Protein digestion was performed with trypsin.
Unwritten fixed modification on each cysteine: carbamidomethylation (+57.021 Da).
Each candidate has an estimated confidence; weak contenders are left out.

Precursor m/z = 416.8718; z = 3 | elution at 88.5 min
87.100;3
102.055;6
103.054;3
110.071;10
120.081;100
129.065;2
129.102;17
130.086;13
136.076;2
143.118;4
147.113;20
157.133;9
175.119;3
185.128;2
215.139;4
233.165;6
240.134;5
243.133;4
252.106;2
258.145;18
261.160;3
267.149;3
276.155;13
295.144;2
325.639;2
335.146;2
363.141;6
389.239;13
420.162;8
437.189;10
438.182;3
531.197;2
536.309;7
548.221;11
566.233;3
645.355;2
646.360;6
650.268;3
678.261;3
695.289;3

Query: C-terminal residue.
Lysine, K.

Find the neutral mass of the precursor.
Applying (m/z − 1.00728) × 3 yields 1247.594 Da.

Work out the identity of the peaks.
y1 +K = 147.113, y2 +E = 276.155, y3 +I = 389.239, y4 +F = 536.309, b5 = 566.233, y1-H2O = 129.102, y1-NH3 = 130.086, y2-H2O = 258.145, b3-H2O = 363.141, b4-H2O = 420.162, b5-H2O = 548.221, b6-H2O = 695.289, a1 = 102.055, internal IE-CO = 215.139, internal FI-CO = 233.165, internal IE = 243.133, internal FI = 261.160, internal FF-CO = 267.149, internal FF = 295.144, internal NHGQ = 437.189, imm(H) = 110.071, imm(F) = 120.081

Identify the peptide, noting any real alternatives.
ENHGQFFIEK
P(correct): 0.99

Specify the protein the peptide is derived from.
DUF874 family protein (RGC63_01520, A0AAW9K875, Helicobacter pylori), residues 187 to 196; the same sequence is also encoded elsewhere (other genes: 2).

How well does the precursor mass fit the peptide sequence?
Calculation gives m/z 416.8718, hence an error of +0.1 ppm.

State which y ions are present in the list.
y1, y2, y3 and y4.